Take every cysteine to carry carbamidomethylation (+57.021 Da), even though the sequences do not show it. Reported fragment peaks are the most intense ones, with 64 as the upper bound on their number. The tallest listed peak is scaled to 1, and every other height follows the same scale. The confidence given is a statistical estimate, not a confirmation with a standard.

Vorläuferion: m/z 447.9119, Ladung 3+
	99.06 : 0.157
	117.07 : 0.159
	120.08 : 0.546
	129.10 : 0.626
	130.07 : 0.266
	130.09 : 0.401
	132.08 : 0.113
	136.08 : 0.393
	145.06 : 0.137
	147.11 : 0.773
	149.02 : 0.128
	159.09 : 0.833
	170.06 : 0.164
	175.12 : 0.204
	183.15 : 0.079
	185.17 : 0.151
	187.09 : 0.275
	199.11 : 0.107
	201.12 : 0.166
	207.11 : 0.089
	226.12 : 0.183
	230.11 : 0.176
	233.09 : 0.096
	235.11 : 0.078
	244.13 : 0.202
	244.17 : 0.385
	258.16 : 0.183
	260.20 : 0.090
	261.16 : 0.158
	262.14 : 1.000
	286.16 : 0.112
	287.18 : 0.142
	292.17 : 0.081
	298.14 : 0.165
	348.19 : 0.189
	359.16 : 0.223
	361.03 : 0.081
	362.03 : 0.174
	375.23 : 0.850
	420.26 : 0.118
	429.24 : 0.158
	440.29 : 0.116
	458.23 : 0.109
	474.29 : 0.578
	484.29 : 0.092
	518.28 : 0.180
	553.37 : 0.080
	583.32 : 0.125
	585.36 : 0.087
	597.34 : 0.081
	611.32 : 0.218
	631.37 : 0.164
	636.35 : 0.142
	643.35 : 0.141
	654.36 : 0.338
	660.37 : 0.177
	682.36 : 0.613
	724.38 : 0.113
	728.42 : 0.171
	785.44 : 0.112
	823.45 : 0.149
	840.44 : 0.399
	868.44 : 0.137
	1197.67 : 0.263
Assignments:
147.11  y1
129.10  y1-H2O
130.09  y1-NH3
359.16  b3
518.28  y4
230.11  b2
728.42  y6
631.37  y5
785.44  y7
458.23  b4
260.20  y2
Shortlist:
- TQEVVGPLEELK | near certain
Mods: none
Chemical formula: C59H100N14O21
Monoisotopic mass: 1340.7187 Da
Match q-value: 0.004
Protein match: Serine/threonine-protein phosphatase 2A activator (SMACR_03446, A0A8S8ZVF7)
Location: 267-278
Organism: Sordaria macrospora
Order taken from the database: T1-Q2

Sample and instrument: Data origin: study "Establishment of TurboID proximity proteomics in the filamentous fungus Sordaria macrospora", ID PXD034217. The analysed material came from Sordaria macrospora. Recorded for this sample: material: mycelium; medium: Sordaria Westergaard's medium with 50 nM biotin and 40 mg/L arginine; time: 4 days growth; treatment: biotin boost 10 µM, 30 min; extract: biotin affinity purification (Strep-Tactin). Digestion enzyme: trypsin. The experiment used Q Exactive HF as its mass spectrometer. Note that fragments of known charge are reported as if singly charged.